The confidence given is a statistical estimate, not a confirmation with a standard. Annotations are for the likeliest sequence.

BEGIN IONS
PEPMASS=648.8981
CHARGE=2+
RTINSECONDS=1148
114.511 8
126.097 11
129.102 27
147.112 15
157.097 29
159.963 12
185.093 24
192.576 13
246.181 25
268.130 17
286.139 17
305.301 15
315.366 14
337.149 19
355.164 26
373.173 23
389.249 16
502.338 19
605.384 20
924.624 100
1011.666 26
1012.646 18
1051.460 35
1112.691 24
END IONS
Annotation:
129.10: y1-H2O
147.11: y1
157.10: a2
185.09: b2
268.13: b3-H2O
286.14: b3
355.16: b4-H2O
373.17: b4
389.25: y3
502.34: y4
605.38: y11^2+
924.62: y8
1011.67: y9
1112.69: y10
Call: SPTSPLLVINKK
Chance of being right: 99%
Chemical formula: C59H105N15O17
Calculated mass: 1295.7813 Da
Mass error: +0.3 ppm
Share of listed intensity explained: 69%
Residues whose order the peaks leave open: P5-V8, N10-K11

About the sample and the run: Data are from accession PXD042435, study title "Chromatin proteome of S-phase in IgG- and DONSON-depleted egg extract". The analysed material came from Xenopus laevis. Sample conditions: material: egg extract replicating chromatin; fraction: band 06. Enzymatic digestion was performed using trypsin. For these measurements the instrument was Orbitrap Fusion Lumos.